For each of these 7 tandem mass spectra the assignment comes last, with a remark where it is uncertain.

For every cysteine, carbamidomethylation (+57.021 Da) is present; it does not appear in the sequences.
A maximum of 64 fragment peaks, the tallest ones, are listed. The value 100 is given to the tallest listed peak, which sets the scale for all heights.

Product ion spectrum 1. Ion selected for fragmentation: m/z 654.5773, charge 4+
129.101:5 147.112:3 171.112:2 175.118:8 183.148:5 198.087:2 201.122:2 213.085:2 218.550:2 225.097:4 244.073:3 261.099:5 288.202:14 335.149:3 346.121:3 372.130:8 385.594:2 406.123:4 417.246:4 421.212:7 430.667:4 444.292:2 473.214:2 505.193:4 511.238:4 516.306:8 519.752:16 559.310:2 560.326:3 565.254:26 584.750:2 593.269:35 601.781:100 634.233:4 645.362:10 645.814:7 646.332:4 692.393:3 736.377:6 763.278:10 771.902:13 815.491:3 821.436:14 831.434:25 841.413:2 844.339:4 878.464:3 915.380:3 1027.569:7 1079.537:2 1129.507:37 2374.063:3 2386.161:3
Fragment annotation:
129.101  y1-18
147.112  y1
213.085  b2-64
406.123  b3
505.193  b4
559.310  y5
634.233  b5
736.377  y13^2+
763.278  b6
771.902  y14^2+
815.491  y7
821.436  y15^2+
1027.569  y9
Peptide: M[Oxidation]EEVEEPIVASEEVPDKKPESVK with an M+1 precursor, almost certain
Modifications: oxidation on M1
Backbone bonds with an ion: 11 of 22
Stretches of unproven order: M1-E3, P7-I8, S11-V14, P15-D16, P19-V22

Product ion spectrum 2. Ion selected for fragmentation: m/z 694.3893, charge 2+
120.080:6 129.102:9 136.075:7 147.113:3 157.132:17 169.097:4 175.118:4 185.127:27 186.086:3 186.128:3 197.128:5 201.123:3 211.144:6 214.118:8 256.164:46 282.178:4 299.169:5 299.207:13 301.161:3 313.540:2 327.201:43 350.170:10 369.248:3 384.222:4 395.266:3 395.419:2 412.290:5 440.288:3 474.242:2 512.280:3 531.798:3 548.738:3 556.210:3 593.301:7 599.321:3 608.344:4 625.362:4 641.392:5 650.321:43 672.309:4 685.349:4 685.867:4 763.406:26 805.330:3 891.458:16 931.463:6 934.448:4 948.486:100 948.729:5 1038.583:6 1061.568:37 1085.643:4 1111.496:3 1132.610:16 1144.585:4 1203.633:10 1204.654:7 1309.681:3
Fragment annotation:
136.075  Y immonium
157.132  a2
169.097  internal PA
185.127  b2
186.086  internal GQ
214.118  internal AAA
256.164  b3
299.169  internal IGQ
299.207  a4
301.161  internal GSR
327.201  b4
350.170  y3
412.290  a5
440.288  b5
593.301  y5
625.362  b7
650.321  y6
685.867  parent-17^2+
763.406  y7
891.458  y8
931.463  y9-17
948.486  y9
1061.568  y10
1132.610  y11
1203.633  y12
Peptide: LAAAIGQIGSRPAY, almost certain
Modifications: none
Mass error: +1.5 ppm
Backbone bonds with an ion: 9 of 13
Stretches of unproven order: L1-A2, S10-R11, P12-Y14

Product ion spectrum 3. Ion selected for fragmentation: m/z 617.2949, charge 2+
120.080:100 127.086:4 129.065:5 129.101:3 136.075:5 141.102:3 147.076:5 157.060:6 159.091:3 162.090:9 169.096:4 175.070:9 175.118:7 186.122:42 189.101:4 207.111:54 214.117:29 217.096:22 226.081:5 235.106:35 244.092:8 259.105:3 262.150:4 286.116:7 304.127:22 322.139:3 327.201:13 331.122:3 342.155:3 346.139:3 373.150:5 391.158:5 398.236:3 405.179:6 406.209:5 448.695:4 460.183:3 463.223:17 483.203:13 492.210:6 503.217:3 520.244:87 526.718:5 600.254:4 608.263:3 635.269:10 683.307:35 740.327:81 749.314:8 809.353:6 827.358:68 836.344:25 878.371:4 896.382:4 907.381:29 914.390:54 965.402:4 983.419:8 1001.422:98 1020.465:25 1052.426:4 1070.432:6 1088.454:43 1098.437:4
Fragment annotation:
175.118  y1
186.122  a2
214.117  b2
262.150  y2
327.201  b3
398.236  b4
463.223  y4
503.217  y5-17
520.244  y5
635.269  y6
749.314  y7
836.344  y8
907.381  y9
1020.465  y10
Peptide: NVLASNN[Deamidated]GSNSR, almost certain
Modifications: deamidation on N7
Mass error: +0.6 ppm
Backbone bonds with an ion: 9 of 11
Stretches of unproven order: N1-V2, S9-N10

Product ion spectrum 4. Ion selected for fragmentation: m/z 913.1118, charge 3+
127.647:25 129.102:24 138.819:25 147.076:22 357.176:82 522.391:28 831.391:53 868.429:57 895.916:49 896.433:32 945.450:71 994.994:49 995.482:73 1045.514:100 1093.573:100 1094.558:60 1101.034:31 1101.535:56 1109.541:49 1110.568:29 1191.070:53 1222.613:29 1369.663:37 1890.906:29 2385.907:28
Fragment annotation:
357.176  b3
831.391  y13^2+
868.429  y7
895.916  y14^2+
945.450  y15^2+
994.994  y16^2+
1045.514  y17^2+
1093.573  y9
1101.034  y18-17^2+
1101.535  y18-17^2+ 13C
1109.541  y18^2+
1191.070  y19^2+
1222.613  y10
1369.663  y11
Peptide: LDQYQTVVEYEFEPKP[Oxidation]AQYFAR, more likely than not

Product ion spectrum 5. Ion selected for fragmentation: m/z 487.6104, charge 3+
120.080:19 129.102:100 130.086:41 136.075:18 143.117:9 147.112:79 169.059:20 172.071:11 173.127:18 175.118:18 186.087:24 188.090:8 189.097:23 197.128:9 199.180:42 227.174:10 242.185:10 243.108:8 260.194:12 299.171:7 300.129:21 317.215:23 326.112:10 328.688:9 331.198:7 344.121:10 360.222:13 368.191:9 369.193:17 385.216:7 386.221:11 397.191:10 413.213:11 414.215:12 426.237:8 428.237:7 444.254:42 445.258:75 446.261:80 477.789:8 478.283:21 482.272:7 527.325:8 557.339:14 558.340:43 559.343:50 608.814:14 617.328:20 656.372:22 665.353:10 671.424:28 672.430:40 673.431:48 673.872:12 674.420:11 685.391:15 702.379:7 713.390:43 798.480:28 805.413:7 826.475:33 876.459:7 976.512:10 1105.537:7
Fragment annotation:
129.102  y1-18
130.086  y1-17
147.112  y1
242.185  y2-18
260.194  y2
446.261  y4
559.343  y5
608.814  y11-17^2+
617.328  y11^2+
672.430  y6
Peptide: KVGVNQM[Dioxidation]LLDALK, more likely than not

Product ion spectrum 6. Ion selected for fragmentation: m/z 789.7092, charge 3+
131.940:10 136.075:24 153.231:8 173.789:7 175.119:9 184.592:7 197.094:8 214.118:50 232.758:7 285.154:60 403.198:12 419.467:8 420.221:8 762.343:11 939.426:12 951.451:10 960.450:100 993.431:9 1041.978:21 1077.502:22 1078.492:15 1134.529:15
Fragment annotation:
136.075  Y immonium
175.119  y1
197.094  b2-17
214.118  b2
285.154  b3
762.343  y12^2+
951.451  y16-18^2+
960.450  y16^2+
1041.978  y17^2+
1077.502  y18^2+
1134.529  y19^2+
Peptide: VNAYPSLVFYPTGEFYQGHR and a sodium ion in place of a proton (+21.982 Da), position not fixed by the fragments, about even

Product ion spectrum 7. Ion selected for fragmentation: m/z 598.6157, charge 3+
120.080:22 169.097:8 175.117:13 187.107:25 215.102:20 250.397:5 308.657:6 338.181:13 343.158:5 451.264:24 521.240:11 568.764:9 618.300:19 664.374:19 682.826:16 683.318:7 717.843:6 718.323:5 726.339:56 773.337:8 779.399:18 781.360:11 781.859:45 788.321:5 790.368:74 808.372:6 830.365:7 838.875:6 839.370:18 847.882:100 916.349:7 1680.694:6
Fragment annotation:
120.080  F immonium
175.117  y1
187.107  a2
215.102  b2
338.181  y2
343.158  b3
451.264  y3
568.764  y9^2+
618.300  y10^2+
664.374  y5
682.826  y11^2+
726.339  y12^2+
781.360  y13-18^2+
781.859  y13-17^2+
790.368  y13^2+
838.875  y14-18^2+
839.370  y14-17^2+
847.882  y14^2+
Peptide: VDQSEVSTFDNVIYR, carrying a sodium ion in place of a proton (+21.982 Da) at an undetermined site, highly likely

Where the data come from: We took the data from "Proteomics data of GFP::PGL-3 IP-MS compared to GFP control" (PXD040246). The sample was sourced from Caenorhabditis elegans. Sample conditions: material: embryos; treatment: heat stress (26 °C); extract: GFP-Trap immunoprecipitation. The protease used was trypsin. The spectra come from Orbitrap Exploris 480, and fragmentation was by HCD.